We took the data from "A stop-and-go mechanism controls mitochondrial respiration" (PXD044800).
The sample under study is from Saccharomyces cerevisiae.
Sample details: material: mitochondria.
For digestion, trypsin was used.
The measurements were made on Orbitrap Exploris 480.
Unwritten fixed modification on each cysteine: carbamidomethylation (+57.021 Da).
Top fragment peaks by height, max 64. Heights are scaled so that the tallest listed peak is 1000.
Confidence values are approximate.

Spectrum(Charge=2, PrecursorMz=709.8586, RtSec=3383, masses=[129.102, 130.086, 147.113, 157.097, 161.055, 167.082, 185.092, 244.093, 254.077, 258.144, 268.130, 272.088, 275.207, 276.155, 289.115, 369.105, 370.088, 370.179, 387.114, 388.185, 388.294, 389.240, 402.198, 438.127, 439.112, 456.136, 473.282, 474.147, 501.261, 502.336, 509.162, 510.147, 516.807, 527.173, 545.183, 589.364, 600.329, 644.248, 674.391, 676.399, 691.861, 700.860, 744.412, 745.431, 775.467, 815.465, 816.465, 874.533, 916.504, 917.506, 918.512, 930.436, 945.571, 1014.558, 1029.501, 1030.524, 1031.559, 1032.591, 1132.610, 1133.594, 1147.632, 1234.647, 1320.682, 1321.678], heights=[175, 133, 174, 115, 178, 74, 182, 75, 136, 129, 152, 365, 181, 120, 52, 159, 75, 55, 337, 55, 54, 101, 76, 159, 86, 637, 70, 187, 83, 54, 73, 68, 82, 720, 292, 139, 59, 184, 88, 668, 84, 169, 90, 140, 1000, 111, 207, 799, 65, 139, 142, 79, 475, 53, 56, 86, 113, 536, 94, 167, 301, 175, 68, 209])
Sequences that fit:
#1 (+27.99)-DQDSAVVSSNIKK: 85%
#2 other: 15%
Precursor error: -1.6 ppm; Backbone bonds with an ion: 11 of 12; Protein match: Cytochrome b-c1 complex subunit 2, mitochondrial (QCR2, P07257); Location: 291-303; Taxon: Saccharomyces cerevisiae; Precursor neutral mass: 1417.703 Da
Peak annotations:
- y1+, 147.113
- y2+, 275.207
- y3+, 388.294
- y4+, 502.336
- y5+, 589.364
- y6+, 676.399
- y7+, 775.467
- y8+, 874.533
- y9+, 945.571
- y10++, 516.807
- y11+, 1147.632
- b2+, 272.088
- b3+, 387.114
- b4+, 474.147
- b5+, 545.183
- b6+, 644.248
- y1-H2O+, 129.102
- y1-NH3+, 130.086
- b2-H2O+, 254.077
- b3-H2O+, 369.105
- b3-NH3+, 370.088
- b4-H2O+, 456.136
- b5-H2O+, 527.173
- a2+, 244.093
- precursor-H2O++, 700.860
- int. SAV, 258.144
- int. SSN, 289.115
- int. VSSN, 388.185
- int. SSNI, 402.198